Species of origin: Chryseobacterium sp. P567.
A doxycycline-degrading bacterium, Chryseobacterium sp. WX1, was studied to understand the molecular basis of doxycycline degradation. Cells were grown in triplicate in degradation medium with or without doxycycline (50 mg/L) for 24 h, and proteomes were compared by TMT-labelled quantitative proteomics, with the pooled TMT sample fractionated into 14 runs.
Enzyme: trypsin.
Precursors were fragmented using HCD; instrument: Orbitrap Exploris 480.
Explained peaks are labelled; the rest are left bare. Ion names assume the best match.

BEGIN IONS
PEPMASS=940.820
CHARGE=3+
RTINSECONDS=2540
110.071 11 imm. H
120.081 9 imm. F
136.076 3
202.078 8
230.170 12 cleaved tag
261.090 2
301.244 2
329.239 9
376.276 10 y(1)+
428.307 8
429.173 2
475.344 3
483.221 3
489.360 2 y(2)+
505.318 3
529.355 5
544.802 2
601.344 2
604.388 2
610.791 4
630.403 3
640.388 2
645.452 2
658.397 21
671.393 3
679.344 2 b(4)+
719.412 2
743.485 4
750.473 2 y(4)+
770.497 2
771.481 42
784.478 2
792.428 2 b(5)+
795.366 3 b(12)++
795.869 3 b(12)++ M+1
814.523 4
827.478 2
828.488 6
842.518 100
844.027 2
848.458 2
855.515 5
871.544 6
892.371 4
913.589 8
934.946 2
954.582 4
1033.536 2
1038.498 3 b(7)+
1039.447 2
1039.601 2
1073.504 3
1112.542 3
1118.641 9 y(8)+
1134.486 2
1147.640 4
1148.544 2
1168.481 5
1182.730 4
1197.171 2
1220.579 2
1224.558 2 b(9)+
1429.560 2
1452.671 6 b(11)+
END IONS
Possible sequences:
1) [TMT6plex]-GFNMIMDGELDHLPEAAFNLK[TMT6plex]	very strong
Mods: a TMT 6/10/11-plex tag on the N-terminus and a TMT 6/10/11-plex tag on K21
Monoisotopic mass: 2819.4392 Da
Explained intensity: 19%
Bonds covered: 10 of 20
Protein: ATP synthase subunit beta (atpD, A0A1Z3W0T5)
Position in protein: 464-484
Order taken from the database: G1-M4, M6-D7, G8-E9, L10-D11, P14-A17, F18-N19